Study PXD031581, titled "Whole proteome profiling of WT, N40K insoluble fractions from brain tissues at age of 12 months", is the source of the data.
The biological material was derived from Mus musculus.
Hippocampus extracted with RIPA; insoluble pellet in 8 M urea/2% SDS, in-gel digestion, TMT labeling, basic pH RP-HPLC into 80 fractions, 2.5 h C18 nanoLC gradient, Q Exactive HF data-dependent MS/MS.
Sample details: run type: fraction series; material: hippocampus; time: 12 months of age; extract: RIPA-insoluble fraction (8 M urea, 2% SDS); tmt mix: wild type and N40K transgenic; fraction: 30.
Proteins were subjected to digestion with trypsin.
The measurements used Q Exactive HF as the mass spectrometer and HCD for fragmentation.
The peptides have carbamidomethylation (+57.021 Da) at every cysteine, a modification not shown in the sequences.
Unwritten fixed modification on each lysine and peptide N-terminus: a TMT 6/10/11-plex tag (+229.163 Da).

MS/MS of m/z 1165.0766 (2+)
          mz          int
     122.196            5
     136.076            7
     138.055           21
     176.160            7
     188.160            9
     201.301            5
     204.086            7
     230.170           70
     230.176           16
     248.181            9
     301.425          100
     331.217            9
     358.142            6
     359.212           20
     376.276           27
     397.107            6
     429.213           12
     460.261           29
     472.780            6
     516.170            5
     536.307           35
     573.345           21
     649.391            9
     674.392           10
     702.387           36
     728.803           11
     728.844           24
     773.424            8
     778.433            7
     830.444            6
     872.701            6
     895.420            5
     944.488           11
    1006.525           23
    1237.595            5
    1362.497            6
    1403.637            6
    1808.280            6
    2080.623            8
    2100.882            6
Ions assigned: [(376.276, "y(1) +K"), (536.307, "y(2) +C"), (649.391, "y(3) +L"), (778.433, "y(4) +E"), (1006.525, "y(6) +PM"), (359.212, "b(1) +E"), (460.261, "b(2) +T"), (573.345, "b(3) +L"), (702.387, "b(4) +E"), (773.424, "b(5) +A"), (830.444, "b(6) +G"), (944.488, "b(7) +N"), (331.217, "a(1)"), (674.392, "a(4)"), (358.142, "int. PME"), (136.076, "imm Y"), (230.170, "whole tag")]
Peptide candidates:
1) ETLEAGNYESPMELCK, probability 0.99
Mods: only the fixed ones
Elemental formula: C94[13C]8H163N21[15N]2O34S2
Matched intensity: 53%
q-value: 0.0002
Species: Mus musculus
Neutral mass: 2328.139 Da